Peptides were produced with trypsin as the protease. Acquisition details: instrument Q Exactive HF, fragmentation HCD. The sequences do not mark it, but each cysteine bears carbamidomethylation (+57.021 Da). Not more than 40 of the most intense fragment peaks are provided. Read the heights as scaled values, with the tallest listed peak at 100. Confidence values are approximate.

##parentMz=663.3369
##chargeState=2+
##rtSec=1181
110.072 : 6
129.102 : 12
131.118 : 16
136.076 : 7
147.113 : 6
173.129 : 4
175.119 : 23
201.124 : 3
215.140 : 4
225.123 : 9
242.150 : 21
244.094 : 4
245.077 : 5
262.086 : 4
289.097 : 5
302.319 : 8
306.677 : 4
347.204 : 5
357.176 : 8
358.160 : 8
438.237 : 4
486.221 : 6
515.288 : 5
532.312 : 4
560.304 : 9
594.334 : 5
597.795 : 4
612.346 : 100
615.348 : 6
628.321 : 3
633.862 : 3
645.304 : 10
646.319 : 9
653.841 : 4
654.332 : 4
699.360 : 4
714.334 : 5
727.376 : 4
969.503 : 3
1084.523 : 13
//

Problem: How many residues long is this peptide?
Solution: The peptide is 11 residues long.

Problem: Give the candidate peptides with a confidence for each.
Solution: LQDELDPPKDR
Conf.: 0.99

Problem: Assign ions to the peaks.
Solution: [(175.119, "y1"), (515.288, "y4"), (612.346, "y5"), (306.677, "y5 2+"), (727.376, "y6"), (969.503, "y8"), (1084.523, "y9"), (242.150, "b2"), (357.176, "b3"), (486.221, "b4"), (714.334, "b6"), (594.334, "y5-H2O"), (597.795, "y10-H2O 2+"), (225.123, "b2-NH3"), (654.332, "prec-H2O 2+"), (244.094, "int(QD)"), (245.077, "int(DE)"), (358.160, "int(DEL)"), (438.237, "int(DPPK)")]

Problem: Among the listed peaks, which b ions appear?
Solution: b2, b3, b4 and b6.

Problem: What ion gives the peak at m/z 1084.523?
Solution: m/z 1084.523 represents y9, namely the last 9 residues (DELDPPKDR), charge 1+.